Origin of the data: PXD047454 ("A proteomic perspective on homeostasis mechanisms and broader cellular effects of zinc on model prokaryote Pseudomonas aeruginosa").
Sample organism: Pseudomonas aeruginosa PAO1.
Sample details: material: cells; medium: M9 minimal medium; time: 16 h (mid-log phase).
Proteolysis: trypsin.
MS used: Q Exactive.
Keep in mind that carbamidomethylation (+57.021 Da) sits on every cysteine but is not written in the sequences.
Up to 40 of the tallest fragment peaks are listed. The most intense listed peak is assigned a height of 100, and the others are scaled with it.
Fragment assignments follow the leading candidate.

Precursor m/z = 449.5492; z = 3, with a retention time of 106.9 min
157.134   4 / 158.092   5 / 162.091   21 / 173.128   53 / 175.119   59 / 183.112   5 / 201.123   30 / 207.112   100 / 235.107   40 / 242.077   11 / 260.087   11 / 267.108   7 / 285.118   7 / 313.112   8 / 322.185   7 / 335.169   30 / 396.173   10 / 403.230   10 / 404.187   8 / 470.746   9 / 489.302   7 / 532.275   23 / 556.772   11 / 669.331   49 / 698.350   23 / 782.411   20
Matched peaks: 175.119 [y1]; 403.230 [y3]; 532.275 [y4]; 669.331 [y5]; 335.169 [y5++]; 782.411 [y6]; 470.746 [y8++]; 556.772 [y10++]; 235.107 [b2]; 158.092 [y1-NH3]; 207.112 [a2]; 242.077 [GDS-H2O internal]; 260.087 [GDS internal]; 267.108 [HE internal]; 322.185 [ALH internal]
Call: SFGDSALHELDR
ID confidence: confident, 99%
Alternatives: none in contention
Modified residues: none | Formula: C57H87N17O21 | Mass error: -0.4 ppm | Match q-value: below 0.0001 | Protein match: PPM-type phosphatase domain-containing protein (PA0469, Q9I649) | Protein's organism: Pseudomonas aeruginosa | Neutral mass: 1345.626 Da | Residues whose order the peaks leave open: S1-F2, G3-D4, S5-A6, L10-D11